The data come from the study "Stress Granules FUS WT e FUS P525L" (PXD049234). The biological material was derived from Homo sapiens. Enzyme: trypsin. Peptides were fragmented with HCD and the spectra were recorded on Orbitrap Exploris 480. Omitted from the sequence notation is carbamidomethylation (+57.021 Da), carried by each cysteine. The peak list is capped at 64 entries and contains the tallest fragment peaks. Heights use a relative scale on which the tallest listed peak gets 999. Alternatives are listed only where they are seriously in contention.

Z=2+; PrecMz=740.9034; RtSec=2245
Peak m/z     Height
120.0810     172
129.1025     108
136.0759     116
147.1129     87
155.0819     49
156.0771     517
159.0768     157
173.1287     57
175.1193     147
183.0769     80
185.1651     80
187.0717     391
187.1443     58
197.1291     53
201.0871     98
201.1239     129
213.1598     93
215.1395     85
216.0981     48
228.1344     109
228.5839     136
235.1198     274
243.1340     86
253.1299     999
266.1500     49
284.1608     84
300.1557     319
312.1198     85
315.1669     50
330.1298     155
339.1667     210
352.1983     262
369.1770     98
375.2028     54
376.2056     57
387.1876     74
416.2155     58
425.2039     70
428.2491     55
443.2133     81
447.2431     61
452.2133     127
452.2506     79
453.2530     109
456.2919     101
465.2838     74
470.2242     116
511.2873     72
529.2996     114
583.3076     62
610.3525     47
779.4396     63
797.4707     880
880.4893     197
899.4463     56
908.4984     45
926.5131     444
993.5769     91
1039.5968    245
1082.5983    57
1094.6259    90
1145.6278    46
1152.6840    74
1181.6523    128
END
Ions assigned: 156.0771 -> y1; 159.0768 -> a2; 187.0717 -> b2; 235.1198 -> y2-H2O; 253.1299 -> y2; 300.1557 -> b3; 315.1669 -> int NTV; 352.1983 -> y3; 369.1770 -> b4-H2O; 387.1876 -> b4; 416.2155 -> int TNTV; 428.2491 -> int NTVI; 465.2838 -> y4; 470.2242 -> b5-H2O; 583.3076 -> b6-H2O; 779.4396 -> y7; 880.4893 -> y8; 899.4463 -> b9-H2O; 993.5769 -> y9; 1094.6259 -> y10; 1181.6523 -> y11
Best match: DALSTLTNTVIVPH
Certainty: 99%
PTMs: none
Formula: C65H109N17O22
Calculated mass: 1479.7933 Da
Precursor mass error: -0.7 ppm
Share of listed intensity explained: 45%
Cleavages seen: 10 of 13
Cleavage: one end was not made by the enzyme
Residues whose order the peaks leave open: D1-A2, N8-V10